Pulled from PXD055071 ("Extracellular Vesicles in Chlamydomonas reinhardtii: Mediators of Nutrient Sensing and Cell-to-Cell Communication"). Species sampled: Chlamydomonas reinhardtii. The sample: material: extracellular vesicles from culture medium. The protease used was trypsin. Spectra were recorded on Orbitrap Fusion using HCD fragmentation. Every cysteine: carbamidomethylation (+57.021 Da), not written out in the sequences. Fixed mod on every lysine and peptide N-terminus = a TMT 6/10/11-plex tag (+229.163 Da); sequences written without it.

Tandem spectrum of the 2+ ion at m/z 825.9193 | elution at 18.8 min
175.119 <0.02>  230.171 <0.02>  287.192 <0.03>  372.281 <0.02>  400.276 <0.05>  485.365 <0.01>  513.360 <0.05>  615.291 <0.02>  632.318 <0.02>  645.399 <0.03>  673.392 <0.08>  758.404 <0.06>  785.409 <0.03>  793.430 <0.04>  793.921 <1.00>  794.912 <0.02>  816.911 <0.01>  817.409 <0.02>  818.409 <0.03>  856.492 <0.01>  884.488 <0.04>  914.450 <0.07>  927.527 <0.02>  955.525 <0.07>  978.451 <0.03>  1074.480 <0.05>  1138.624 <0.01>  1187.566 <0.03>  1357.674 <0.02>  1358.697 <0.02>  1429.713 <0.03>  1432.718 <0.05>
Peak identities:
y1+ +R 175.119
y8+ 978.451
b1+ +G 287.192
b2+ +L 400.276
b3+ +L 513.360
b4+ +C 673.392
b6+ +PN 884.488
b7+ +A 955.525
y5-CH4SO+ 632.318
y8-CH4SO+ 914.450
y9-CH4SO+ 1074.480
y10-CH4SO+ 1187.566
a2+ 372.281
a3+ 485.365
a4+ 645.399
a6+ 856.492
a7+ 927.527
prec-CH4SO++ 793.921
prec-H2O++ 816.911
prec-NH3++ 817.409
intact tag 230.171
Peptide matches:
1. GLLCPNAPNM[+15.9949]YR	0.99
Modified residues: oxidation on M10 | Elemental formula: C68[13C]4H116N19[15N]O20S2 | Intensity explained: 83% | Observed mass: 1649.824 Da